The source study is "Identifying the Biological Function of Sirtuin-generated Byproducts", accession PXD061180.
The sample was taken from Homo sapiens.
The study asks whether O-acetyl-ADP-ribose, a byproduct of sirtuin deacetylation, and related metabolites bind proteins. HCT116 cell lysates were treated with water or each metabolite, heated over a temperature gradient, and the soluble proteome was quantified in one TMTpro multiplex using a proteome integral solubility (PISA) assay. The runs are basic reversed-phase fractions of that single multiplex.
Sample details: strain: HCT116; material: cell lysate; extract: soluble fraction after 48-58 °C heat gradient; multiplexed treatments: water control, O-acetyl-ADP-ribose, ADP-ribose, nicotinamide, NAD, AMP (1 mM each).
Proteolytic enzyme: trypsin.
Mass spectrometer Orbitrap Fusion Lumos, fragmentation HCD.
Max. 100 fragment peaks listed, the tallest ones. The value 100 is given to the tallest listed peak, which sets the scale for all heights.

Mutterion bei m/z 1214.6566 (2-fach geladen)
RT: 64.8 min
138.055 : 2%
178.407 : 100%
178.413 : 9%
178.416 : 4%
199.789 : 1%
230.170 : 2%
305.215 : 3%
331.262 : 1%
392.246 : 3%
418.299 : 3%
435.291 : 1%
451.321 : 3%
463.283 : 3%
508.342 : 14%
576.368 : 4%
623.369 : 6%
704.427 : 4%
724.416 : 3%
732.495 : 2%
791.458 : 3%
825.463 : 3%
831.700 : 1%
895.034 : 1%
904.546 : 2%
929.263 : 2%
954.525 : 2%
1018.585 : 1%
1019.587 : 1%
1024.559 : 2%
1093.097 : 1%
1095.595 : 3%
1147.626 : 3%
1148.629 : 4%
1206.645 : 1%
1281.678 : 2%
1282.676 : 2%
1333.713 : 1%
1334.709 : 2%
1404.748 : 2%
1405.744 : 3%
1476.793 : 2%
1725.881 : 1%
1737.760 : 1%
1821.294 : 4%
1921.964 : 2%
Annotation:
y2: 508.342
y3: 623.369
b4: 704.427
b8 isotope: 1148.629
b3: 576.368
b1: 392.246
b2: 463.283
b8: 1147.626
b10 isotope: 1405.744
y4: 724.416
y8: 1095.595
y1: 451.321
y5: 825.463
intact tag: 305.215
b5: 791.458
b6: 904.546
y9 isotope: 1282.676
b10: 1404.748
y7: 1024.559
y9: 1281.678
b7 isotope: 1019.587
b7: 1018.585
a2: 435.291
b9: 1333.713
Suggested sequence: (+304.21)-SALQSINEWAAQTTDGK(+304.21)
Probability correct: 99%
Molecular formula: C93[13C]14H172N24[15N]4O35
Precursor mass error: +3.9 ppm
Matched intensity: 35%
Protein's organism: Homo sapiens
Neutral mass: 2427.299 Da
Stretches of unproven order: A11-Q12